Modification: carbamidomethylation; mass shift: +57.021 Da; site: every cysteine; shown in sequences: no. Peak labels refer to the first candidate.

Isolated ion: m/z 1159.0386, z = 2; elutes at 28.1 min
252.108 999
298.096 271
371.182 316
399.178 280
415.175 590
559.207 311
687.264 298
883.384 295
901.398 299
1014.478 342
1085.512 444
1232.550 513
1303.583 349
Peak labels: y3 (415.175) | y11 (1232.550) | y12 (1303.583) | b3 (252.108) | b4 (399.178) | b5 (559.207) | b7 (687.264) | b9 (901.398) | b10 (1014.478) | b11 (1085.512) | b9-H2O (883.384) | a4 (371.182) | internal HC (298.096)
Sequence: GGHFCGATLIAPNFVMSAAHCV
How sure: high
Mods: only the fixed ones
Calculated monoisotopic mass: 2316.0602 Da
Precursor error: +1.1 ppm
Share of listed intensity explained: 100%
Bonds covered: 8 of 21
Protein: Neutrophil elastase (ELANE, P08246)
Protein positions: 51-72
Precursor neutral mass: 2316.063 Da

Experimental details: Organism: Homo sapiens. The sample: material: neutrophil extracellular trap proteins (nuclease-released); treatment: PMA (phorbol 12-myristate 13-acetate); dose: 50 nM; time: 4 h stimulation; medium: RPMI 1640 with 2% human AB serum. The peptides result from digestion with trypsin. The mass spectrometer was Q Exactive.